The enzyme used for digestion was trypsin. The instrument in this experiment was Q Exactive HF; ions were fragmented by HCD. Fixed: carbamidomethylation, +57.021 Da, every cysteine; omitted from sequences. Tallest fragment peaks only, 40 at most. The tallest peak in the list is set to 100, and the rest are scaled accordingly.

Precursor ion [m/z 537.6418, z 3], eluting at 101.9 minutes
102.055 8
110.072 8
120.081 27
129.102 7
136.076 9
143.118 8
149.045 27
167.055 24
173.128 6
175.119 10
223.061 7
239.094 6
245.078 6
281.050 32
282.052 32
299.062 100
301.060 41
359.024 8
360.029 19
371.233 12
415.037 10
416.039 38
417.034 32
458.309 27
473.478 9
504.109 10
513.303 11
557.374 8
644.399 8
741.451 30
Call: DKGIVLDEPSVVAIR
Match confidence: 90%
Monoisotopic mass: 1609.9039 Da
Precursor mass error: -0.2 ppm
Backbone bonds with an ion: 6 of 14
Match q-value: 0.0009
Neutral mass: 1609.904 Da
Annotation: 102.055 = E immonium, 175.119 = y1, 371.233 = y7 2+, 458.309 = y4, 513.303 = b5, 557.374 = y5, 644.399 = y6, 741.451 = y7